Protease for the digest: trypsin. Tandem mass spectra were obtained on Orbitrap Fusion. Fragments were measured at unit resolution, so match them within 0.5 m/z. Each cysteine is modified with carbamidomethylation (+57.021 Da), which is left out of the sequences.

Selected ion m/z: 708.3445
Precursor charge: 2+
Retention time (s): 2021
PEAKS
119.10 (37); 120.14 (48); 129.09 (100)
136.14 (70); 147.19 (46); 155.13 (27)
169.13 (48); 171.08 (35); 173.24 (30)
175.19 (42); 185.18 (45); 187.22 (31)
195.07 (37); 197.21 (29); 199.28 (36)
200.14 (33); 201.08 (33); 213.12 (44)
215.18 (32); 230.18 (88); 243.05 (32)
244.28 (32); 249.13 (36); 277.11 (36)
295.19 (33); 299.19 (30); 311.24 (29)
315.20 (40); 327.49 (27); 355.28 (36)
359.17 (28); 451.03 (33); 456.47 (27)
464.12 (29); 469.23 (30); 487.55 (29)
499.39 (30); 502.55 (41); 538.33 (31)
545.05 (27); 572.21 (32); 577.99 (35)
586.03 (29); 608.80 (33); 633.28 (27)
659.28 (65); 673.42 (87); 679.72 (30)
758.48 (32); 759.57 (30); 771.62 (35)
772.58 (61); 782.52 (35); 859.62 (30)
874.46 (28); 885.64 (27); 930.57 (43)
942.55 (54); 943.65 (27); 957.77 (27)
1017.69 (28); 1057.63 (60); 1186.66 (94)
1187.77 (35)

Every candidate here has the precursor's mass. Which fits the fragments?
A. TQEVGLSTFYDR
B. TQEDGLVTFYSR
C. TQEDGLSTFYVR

Option B: TQEDGLVTFYSR. The matched b and y ions number 6 for A, 10 for B and 8 for C.

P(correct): 99%
Annotation: imm. F 120.14; imm. Y 136.14; y1 175.19; b2-NH3 213.12; b2 230.18; b3 359.17; y4 572.21; y5 673.42; y6 772.58; y7 885.64; y8 942.55; y8 iso1 943.65; y9 1057.63; y10 1186.66; y10 iso1 1187.77